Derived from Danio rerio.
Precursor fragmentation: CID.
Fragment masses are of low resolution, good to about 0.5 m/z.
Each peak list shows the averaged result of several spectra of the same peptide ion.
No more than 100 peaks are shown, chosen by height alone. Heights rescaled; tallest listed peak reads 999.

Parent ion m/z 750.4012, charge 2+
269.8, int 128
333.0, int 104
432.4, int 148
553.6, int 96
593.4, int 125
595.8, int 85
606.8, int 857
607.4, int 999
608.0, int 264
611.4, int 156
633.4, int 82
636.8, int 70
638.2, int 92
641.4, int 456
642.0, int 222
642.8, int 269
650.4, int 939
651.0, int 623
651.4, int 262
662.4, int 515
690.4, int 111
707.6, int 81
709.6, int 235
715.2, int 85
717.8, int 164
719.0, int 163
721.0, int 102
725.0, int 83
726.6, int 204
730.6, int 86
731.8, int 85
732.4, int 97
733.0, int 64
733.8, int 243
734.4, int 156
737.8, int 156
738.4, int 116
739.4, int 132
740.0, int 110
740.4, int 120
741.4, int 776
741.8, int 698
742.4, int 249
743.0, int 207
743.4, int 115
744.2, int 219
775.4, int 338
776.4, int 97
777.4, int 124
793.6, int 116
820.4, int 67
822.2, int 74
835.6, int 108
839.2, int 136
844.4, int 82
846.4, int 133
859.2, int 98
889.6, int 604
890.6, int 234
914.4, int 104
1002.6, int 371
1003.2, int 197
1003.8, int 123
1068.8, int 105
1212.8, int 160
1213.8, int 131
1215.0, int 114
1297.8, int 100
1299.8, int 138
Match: AESPLLNITEVEGK (confident)
Formula: C65H110N16O24
Protein match: Metaxin-3 (mtx3, Q4VBW0)
Residues: 155-168
Organism: Danio rerio
Residues the ladder does not order: P4-L5, T9-E10, E12-K14
Annotated peaks: 333.0 is y3; 432.4 is y4; 593.4 is b6-H2O; 606.8 is y11^2; 611.4 is b6; 650.4 is y12^2; 662.4 is y6; 715.2 is y13^2; 741.4 is prec-H2O^2; 775.4 is y7; 776.4 is y7 isotope; 820.4 is b8-H2O; 889.6 is y8; 890.6 is y8 isotope; 1002.6 is y9; 1068.8 is b10; 1212.8 is y11; 1213.8 is y11 isotope; 1299.8 is y12